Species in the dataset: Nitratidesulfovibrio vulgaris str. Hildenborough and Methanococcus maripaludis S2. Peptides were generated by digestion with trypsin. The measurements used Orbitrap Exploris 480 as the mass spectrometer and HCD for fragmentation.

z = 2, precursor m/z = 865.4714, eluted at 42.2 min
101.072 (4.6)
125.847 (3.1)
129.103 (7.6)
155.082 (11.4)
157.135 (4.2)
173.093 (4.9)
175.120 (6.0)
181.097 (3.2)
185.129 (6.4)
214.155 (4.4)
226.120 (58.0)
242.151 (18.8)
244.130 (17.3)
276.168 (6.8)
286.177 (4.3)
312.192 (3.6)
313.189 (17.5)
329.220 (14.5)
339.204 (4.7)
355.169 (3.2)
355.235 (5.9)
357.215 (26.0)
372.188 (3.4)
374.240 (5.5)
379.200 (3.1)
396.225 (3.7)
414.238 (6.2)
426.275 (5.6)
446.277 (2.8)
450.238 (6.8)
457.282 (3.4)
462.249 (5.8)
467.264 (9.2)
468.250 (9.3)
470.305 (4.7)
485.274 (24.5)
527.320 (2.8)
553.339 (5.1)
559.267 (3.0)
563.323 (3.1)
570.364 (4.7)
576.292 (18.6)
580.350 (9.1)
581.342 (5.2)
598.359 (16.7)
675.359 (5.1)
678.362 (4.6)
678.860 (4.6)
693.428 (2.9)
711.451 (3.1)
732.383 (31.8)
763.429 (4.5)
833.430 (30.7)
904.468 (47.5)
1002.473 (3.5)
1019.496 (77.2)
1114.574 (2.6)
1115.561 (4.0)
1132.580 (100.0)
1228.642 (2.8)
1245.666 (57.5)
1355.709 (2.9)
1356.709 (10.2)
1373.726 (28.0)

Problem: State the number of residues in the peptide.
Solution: It contains 16 residues.

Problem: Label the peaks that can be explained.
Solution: 175.120 y1 +R, 276.168 y2 +T, 462.249 y3 +W, 576.292 y4 +N, 675.359 y5 +V, 732.383 y6 +G, 833.430 y7 +T, 904.468 y8 +A, 1019.496 y9 +D, 1132.580 y10 +L, 1245.666 y11 +I, 1373.726 y12 +Q, 173.093 b2 +AT, 244.130 b3 +A, 357.215 b4 +L, 485.274 b5 +Q, 598.359 b6 +I, 559.267 y4-17, 1002.473 y9-17, 1114.574 y10-18, 1115.561 y10-17, 1228.642 y11-17, 1355.709 y12-18, 1356.709 y12-17, 678.362 y12-18^2+, 155.082 b2-18, 226.120 b3-18, 339.204 b4-18, 467.264 b5-18, 468.250 b5-17, 580.350 b6-18, 693.428 b7-18, 329.220 a4, 457.282 a5, 570.364 a6, 157.135 internal AL-28, 185.129 internal AL, 214.155 internal LQ-28, 242.151 internal LQ, 286.177 internal TAL, 313.189 internal ALQ, 355.235 internal LQI, 372.188 internal TGVN, 414.238 internal TALQ, 426.275 internal ALQI, 101.072 immonium Q, 678.860 y12-18^2+ isotope

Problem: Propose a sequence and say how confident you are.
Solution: ATALQILDATGVNWTR
Confidence: 99%

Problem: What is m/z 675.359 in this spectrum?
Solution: What appears at m/z 675.359 is y5, namely the last 5 residues (VNWTR), charge 1+.

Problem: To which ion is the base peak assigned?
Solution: m/z: 1132.580 | Ion: y10 | Description: the last 10 residues (LDATGVNWTR), charge 1+

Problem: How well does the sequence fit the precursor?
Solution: Expected m/z 865.4652; deviation +7.1 ppm.